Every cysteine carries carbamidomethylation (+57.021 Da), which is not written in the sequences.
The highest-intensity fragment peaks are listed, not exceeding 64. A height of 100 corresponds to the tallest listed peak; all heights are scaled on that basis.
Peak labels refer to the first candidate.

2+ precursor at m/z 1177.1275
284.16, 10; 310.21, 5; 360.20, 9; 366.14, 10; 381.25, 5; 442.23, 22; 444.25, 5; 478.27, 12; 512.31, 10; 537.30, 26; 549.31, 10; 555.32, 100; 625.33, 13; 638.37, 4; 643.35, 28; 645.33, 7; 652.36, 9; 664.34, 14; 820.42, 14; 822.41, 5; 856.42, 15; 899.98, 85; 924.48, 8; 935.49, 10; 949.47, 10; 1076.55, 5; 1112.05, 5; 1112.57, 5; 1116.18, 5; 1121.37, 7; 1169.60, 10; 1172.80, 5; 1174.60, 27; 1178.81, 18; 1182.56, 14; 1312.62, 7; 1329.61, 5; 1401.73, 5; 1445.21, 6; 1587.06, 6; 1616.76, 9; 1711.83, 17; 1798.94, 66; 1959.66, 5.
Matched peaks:
284.16 PVS internal
310.21 b3
442.23 PVSSA internal
478.27 y4
537.30 b6-H2O
549.31 y5
555.32 b6
652.36 b7
664.34 y6
820.42 y8
899.98 y17(2+)
935.49 y18(2+)
949.47 y9
1798.94 y17
First choice: IPVSSAPPGSWVLIEGVDASIMK - 90%
Mods: none
Formula: C107H173N25O32S
Theoretical neutral mass: 2352.2399 Da
Mass error: +0.2 ppm
Intensity explained: 58%
Bond coverage: 9 of 22
Observed mass: 2352.240 Da

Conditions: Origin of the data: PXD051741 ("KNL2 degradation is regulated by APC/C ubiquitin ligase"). Taxonomy: Arabidopsis thaliana. Sample details: extract: IgG bead affinity purification, in-gel tryptic digest. Digestion of the proteins employed trypsin. Data were collected on maXis.